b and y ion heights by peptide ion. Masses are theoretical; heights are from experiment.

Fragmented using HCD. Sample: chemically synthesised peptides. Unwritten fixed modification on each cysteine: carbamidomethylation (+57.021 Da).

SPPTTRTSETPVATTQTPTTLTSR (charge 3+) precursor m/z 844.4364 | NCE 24
<pre>
175.119  3.0% y1
185.092  8.2% b2
262.151  3.5% y2
363.199  9.3% y3
383.193  6.4% b4
388.219  7.8% y7^2+
438.743  6.4% y8^2+
529.759  5.4% b10^2+
553.296  4.0% y10^2+
577.330  4.7% y5
578.286  8.3% b11^2+
603.820  7.1% y11^2+
627.820  19.5% b12^2+
640.341  4.2% b6
663.338  29.6% b13^2+
713.862  21.8% b14^2+
737.399  17.3% y14^2+
764.386  10.9% b15^2+
775.431  100.0% y7
828.415  19.0% b16^2+
828.421  19.0% b8
876.479  64.4% y8
878.939  30.1% b17^2+
957.464  6.2% b9
1004.537  35.8% y9
1058.511  18.4% b10
1105.585  22.2% y10
1174.109  12.7% y22^2+
1206.632  16.8% y11
1254.632  16.3% b12
1277.670  13.0% y12
1325.670  15.2% b13
1426.717  7.6% b14
</pre>

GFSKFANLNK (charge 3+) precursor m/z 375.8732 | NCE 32
<pre>
147.113  24.9% y1
205.097  13.6% b2
261.156  61.7% y2
292.129  0.6% b3
374.240  27.5% y3
417.745  13.8% y7^2+
420.224  0.8% b4
461.261  15.8% y8^2+
488.283  25.2% y4
559.320  41.2% y5
567.293  3.4% b5
638.330  3.2% b6
706.388  100.0% y6
752.373  0.8% b7
</pre>

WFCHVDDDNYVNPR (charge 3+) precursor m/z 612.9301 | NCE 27
<pre>
175.119  8.6% y1
243.145  5.0% y4^2+
272.172  22.7% y2
324.677  3.0% y5^2+
334.155  2.9% b2
386.215  68.1% y3
423.174  4.5% b6^2+
485.283  100.0% y4
538.201  7.2% b8^2+
595.222  10.1% b9^2+
631.245  4.7% b4
648.346  28.2% y5
672.302  7.4% y11^2+
676.754  4.5% b10^2+
730.313  3.0% b5
752.318  17.6% y12^2+
762.389  14.8% y6
825.852  18.7% y13^2+
845.340  5.7% b6
877.416  4.2% y7
992.443  4.3% y8
1075.394  8.9% b8
1107.470  8.4% y9
1189.437  19.8% b9
1206.539  4.3% y10
1352.500  3.6% b10
</pre>

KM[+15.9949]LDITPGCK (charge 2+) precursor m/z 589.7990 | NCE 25
<pre>
147.113  12.9% y1
276.138  21.0% b2
307.143  9.1% y2
364.165  5.3% y3
389.222  8.9% b3
408.220  0.8% b7^2+
461.218  100.0% y4
504.249  20.2% b4
516.746  2.4% b9^2+
525.752  19.8% y9^2+
562.265  33.1% y5
617.333  15.4% b5
675.349  29.9% y6
718.380  41.0% b6
790.376  28.7% y7
815.433  1.1% b7
872.455  6.0% b8
903.460  62.7% y8
1032.485  10.7% b9
1050.496  66.5% y9
</pre>

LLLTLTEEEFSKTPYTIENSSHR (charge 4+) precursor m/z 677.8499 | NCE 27
<pre>
175.119  3.8% y1
227.175  77.5% b2
300.646  1.9% y5^2+
312.178  1.6% y2
340.259  10.0% b3
365.167  3.4% y6^2+
399.210  3.2% y3
421.709  5.9% y7^2+
441.307  8.5% b4
472.233  6.0% y8^2+
486.242  5.0% y4
554.391  1.4% b5
556.278  1.8% y14^3+
600.285  14.2% y5
602.291  17.4% y10^2+
642.306  3.7% y16^3+
652.815  6.3% y11^2+
685.320  7.6% y17^3+
716.863  3.8% y12^2+
719.003  40.1% y18^3+
729.327  20.7% y6
756.697  39.0% y19^3+
760.379  8.7% y13^2+
790.380  63.6% y20^3+
828.075  100.0% y21^3+
833.913  13.8% y14^2+
842.411  8.6% y7
865.769  11.8% y22^3+
883.467  2.1% b15^2+
898.434  8.2% y15^2+
943.459  7.8% y8
962.955  12.3% y16^2+
1027.477  12.1% y17^2+
1078.000  21.9% y18^2+
1106.522  2.3% y9
1134.543  7.8% y19^2+
1185.066  3.8% y20^2+
1203.575  6.9% y10
1304.623  1.5% y11
</pre>

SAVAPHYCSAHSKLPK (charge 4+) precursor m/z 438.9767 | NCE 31
<pre>
147.113  19.9% y1
159.076  36.3% b2
244.166  41.8% y2
258.145  4.2% b3
355.221  7.6% y6^2+
357.250  3.9% y3
443.224  42.3% y11^3+
475.575  100.0% y12^3+
499.254  32.1% y13^3+
514.271  8.0% y9^2+
532.277  13.7% y14^3+
555.956  4.0% y15^3+
572.377  9.8% y5
595.803  25.6% y10^2+
664.332  24.7% y11^2+
709.436  3.2% y6
712.859  35.5% y12^2+
748.377  7.2% y13^2+
1190.599  3.4% y10
</pre>

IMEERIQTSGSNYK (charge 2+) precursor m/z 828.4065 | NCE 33
<pre>
147.113  75.9% y1
245.132  28.5% b2
310.176  100.0% y2
374.174  10.7% b3
424.219  27.1% y3
511.251  18.7% y4
568.273  28.6% y5
577.302  19.2% y10^2+
616.801  8.3% b11^2+
641.823  40.3% y11^2+
655.305  33.2% y6
659.318  34.8% b5
706.344  26.2% y12^2+
755.354  19.0% b13^2+
756.352  32.6% y7
771.865  32.7% y13^2+
884.411  16.2% y8
900.461  49.7% b7
997.495  10.9% y9
1001.508  33.6% b8
1088.541  17.5% b9
1145.562  36.2% b10
1153.596  6.7% y10
1232.594  47.9% b11
1346.637  99.5% b12
1411.681  13.5% y12
1509.700  28.4% b13
</pre>

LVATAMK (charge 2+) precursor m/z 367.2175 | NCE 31
<pre>
147.113  42.1% y1
213.160  26.4% b2
278.153  43.6% y2
349.190  20.7% y3
450.238  17.7% y4
521.275  100.0% y5
620.344  31.9% y6
</pre>

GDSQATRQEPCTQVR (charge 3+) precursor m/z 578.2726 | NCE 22
<pre>
173.056  13.5% b2
175.119  3.1% y1
252.150  1.0% y4^2+
260.088  7.1% b3
274.187  2.3% y2
332.166  0.4% y5^2+
358.670  3.1% b7^2+
380.692  91.2% y6^2+
388.146  5.7% b4
402.246  3.4% y3
422.699  9.1% b8^2+
445.213  1.5% y7^2+
459.183  9.2% b5
487.220  60.3% b9^2+
503.294  10.4% y4
509.243  12.0% y8^2+
535.747  4.5% b10^2+
560.231  2.8% b6
587.293  18.0% y9^2+
615.762  3.6% b11^2+
637.817  55.7% y10^2+
663.324  8.3% y5
666.286  1.2% b12^2+
673.336  100.0% y11^2+
716.332  4.4% b7
730.315  1.0% b13^2+
737.365  18.1% y12^2+
760.377  79.6% y6
779.849  1.0% b14^2+
780.881  22.0% y13^2+
844.391  3.4% b8
889.420  3.5% y7
973.433  16.3% b9
1017.478  2.5% y8
</pre>

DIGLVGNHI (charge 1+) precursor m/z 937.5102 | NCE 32
<pre>
229.118  10.9% b2
269.161  100.0% y2
286.140  63.9% b3
383.204  22.8% y3
399.224  34.7% b4
440.225  66.0% y4
498.292  12.0% b5
539.294  38.4% y5
555.314  7.4% b6
652.378  7.6% y6
669.357  4.6% b7
709.399  25.5% y7
806.416  33.7% b8
822.483  10.9% y8
</pre>

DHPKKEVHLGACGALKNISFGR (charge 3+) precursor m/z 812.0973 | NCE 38
<pre>
175.119  19.4% y1
232.140  4.4% y2
253.093  100.0% b2
350.146  2.9% b3
379.209  5.9% y3
411.235  2.0% y7^2+
466.241  12.0% y4
486.257  1.7% b8^2+
579.325  5.8% y5
611.822  2.5% y11^2+
675.851  6.1% y13^2+
693.368  20.8% y6
732.393  5.9% y14^2+
800.922  7.0% y15^2+
821.463  17.7% y7
850.457  3.0% y16^2+
914.978  4.3% y17^2+
934.547  9.6% y8
1005.584  4.2% y9
1062.605  16.0% y10
1091.599  9.7% y20^2+
1222.636  9.0% y11
1293.673  3.9% y12
1350.695  18.9% y13
1463.779  3.8% y14
</pre>

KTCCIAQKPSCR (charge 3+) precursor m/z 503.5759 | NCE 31
<pre>
175.119  4.5% y1
230.150  1.4% b2
260.121  12.3% y4^2+
324.168  3.9% y5^2+
332.151  1.5% b5^2+
335.150  1.2% y2
367.670  1.6% b6^2+
390.181  1.2% b3
422.182  5.3% y3
423.716  2.3% y7^2+
480.258  0.9% y8^2+
519.234  100.0% y4
544.273  0.8% b9^2+
550.211  5.7% b4
560.273  4.5% y9^2+
640.289  15.9% y10^2+
647.329  12.4% y5
663.295  7.7% b5
690.813  30.0% y11^2+
734.332  12.7% b6
775.388  5.8% y6
846.425  5.9% y7
862.391  10.0% b7
959.509  1.5% y8
990.486  1.8% b8
1119.540  1.5% y9
</pre>

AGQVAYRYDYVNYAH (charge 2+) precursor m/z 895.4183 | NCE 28
<pre>
129.066  0.8% b2
156.077  100.0% y1
227.114  38.3% y2
257.124  9.0% b3
356.193  3.5% b4
390.177  13.2% y3
427.230  2.9% b5
504.220  13.4% y4
590.293  1.0% b6
594.278  6.9% b10^2+
603.289  3.2% y5
643.812  5.2% b11^2+
682.307  1.1% y10^2+
700.833  11.6% b12^2+
717.826  1.4% y11^2+
746.394  3.0% b7
766.352  7.5% y6
767.360  3.2% y12^2+
782.365  8.9% b13^2+
817.884  2.5% b14^2+
831.389  0.7% y13^2+
859.900  1.1% y14^2+
881.379  1.0% y7
909.458  2.2% b8
1024.485  19.0% b9
1044.442  1.2% y8
1187.548  9.2% b10
1200.543  0.7% y9
1286.616  17.2% b11
1363.607  1.8% y10
1400.659  15.9% b12
1434.644  3.0% y11
1533.712  0.8% y12
1563.723  13.9% b13
1634.760  39.8% b14
</pre>

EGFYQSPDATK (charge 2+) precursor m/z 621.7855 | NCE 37
<pre>
147.113  23.1% y1
187.071  64.8% b2
248.160  42.8% y2
266.142  4.4% y5^2+
309.658  0.2% y6^2+
319.198  58.5% y3
334.140  27.3% b3
373.688  0.3% y7^2+
434.225  17.9% y4
497.203  1.1% b4
531.277  100.0% y5
618.309  92.5% y6
625.262  0.4% b5
746.368  18.7% y7
909.431  22.1% y8
1056.500  1.9% y9
1113.521  1.6% y10
</pre>